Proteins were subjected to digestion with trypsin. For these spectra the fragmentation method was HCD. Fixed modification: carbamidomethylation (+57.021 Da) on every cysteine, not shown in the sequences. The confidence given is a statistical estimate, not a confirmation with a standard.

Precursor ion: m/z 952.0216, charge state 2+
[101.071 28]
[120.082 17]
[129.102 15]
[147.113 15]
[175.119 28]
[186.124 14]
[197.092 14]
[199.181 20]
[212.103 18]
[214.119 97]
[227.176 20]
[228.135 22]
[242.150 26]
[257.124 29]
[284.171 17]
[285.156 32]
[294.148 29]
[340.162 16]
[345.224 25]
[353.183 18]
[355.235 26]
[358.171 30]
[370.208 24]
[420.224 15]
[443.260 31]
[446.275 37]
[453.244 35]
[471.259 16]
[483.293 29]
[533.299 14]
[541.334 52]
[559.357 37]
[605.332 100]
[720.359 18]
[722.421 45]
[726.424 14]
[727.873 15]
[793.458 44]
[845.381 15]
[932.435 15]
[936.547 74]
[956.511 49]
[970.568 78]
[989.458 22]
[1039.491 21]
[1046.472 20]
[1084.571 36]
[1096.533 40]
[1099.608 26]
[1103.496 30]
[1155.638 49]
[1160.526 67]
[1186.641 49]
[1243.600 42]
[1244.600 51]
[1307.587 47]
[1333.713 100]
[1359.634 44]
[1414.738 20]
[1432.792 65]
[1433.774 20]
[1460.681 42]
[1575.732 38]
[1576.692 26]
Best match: SVNGLVFSYPIVETIHK
Certainty: near certain
Modified residues: none | Elemental formula: C89H139N21O25 | Error: +1.9 ppm | Intensity explained: 25% | Bond coverage: 9 of 16 | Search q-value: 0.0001 | Precursor neutral mass: 1902.029 Da
Identified fragments:
120.082	F immonium
129.102	y(1)-H2O
147.113	y(1)
284.171	y(2)
285.156	NGL internal
340.162	b(4)-H2O
358.171	b(4)
443.260	a(5)
453.244	b(5)-H2O
471.259	b(5)
726.424	y(6)
936.547	y(8)
1099.608	y(9)
1186.641	y(10)
1333.713	y(11)
1432.792	y(12)